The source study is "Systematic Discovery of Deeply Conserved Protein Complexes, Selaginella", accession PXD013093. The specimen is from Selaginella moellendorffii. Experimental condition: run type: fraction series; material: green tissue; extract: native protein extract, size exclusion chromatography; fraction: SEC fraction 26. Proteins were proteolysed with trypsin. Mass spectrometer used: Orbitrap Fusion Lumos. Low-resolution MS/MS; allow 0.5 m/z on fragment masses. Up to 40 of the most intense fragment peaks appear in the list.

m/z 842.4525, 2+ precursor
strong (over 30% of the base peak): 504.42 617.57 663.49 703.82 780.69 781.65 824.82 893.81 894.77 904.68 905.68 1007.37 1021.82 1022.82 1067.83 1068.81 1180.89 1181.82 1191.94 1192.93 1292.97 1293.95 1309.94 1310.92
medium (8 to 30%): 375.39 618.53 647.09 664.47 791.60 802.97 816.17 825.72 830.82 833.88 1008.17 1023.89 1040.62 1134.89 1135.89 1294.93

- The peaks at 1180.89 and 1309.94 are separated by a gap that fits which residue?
  The gap is 129.05, which matches glutamate (E), residue mass 129.04.

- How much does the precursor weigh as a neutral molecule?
  1682.890 Da, from (m/z − 1.00728) × 2.

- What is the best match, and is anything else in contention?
  DYITGLQLYLESLR [almost certain, 99%]

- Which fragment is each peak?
  375.39 is y3; 504.42 is y4; 617.57 is y5; 618.53 is y5 M+1; 647.09 is y11 2+; 663.49 is b6; 664.47 is b6 M+1; 703.82 is y12 2+; 780.69 is y6; 781.65 is y6 M+1; 791.60 is b7; 833.88 is parent-H2O 2+; 893.81 is y7; 904.68 is b8; 905.68 is b8 M+1; 1021.82 is y8; 1022.82 is y8 M+1; 1067.83 is b9; 1068.81 is b9 M+1; 1134.89 is y9; 1135.89 is y9 M+1; 1180.89 is b10; 1181.82 is b10 M+1; 1191.94 is y10; 1192.93 is y10 M+1; 1292.97 is y11; 1293.95 is y11 M+1; 1309.94 is b11; 1310.92 is b11 M+1

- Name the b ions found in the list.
  b6, b7, b8, b9, b10 and b11.